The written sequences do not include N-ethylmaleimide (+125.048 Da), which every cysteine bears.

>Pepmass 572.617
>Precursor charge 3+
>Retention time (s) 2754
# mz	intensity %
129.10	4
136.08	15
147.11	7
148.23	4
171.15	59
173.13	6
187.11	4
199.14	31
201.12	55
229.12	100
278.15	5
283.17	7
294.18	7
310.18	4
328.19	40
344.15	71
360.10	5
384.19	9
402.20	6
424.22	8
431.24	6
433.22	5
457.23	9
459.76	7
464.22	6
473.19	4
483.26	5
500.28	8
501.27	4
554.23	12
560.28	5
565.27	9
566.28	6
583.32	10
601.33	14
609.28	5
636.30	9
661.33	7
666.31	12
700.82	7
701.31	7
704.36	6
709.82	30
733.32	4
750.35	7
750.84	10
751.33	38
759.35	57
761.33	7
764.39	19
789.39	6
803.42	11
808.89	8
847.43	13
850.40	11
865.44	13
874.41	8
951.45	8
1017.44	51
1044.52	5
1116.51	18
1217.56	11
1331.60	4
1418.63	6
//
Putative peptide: VVVSNTVCQTEHFK
P(correct): 99%
Modified residues: only the fixed ones
Formula: C75H118N20O24S
Calculated monoisotopic mass: 1714.8349 Da
Share of listed intensity explained: 39%
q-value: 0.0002
Neutral mass: 1714.829 Da
Fragment annotation: 171.15 = a2; 759.35 = y12^2; 1017.44 = y7; 199.14 = b2; 709.82 = y11^2; 1116.51 = y8; 666.31 = y10^2; 1217.56 = y9; 750.84 = y12-NH3^2; 808.89 = y13^2; 661.33 = y5; 701.31 = y11-NH3^2; 294.18 = y2; 750.35 = y12-H2O^2; 700.82 = y11-H2O^2; 147.11 = y1; 1418.63 = y11; 789.39 = y6; 402.20 = internal-VSNT; 431.24 = y3; 560.28 = y4; 609.28 = y9^2; 1331.60 = y10; 129.10 = y1-H2O

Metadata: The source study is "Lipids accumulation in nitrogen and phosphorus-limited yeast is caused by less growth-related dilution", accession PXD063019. The study's record names Yarrowia lipolytica and Rhodotorula toruloides. The sample: strain: IFO0880; material: cells; method: label-free data-dependent acquisition, Orbitrap Fusion Lumos. The enzyme used for digestion was trypsin. Frag. method: HCD.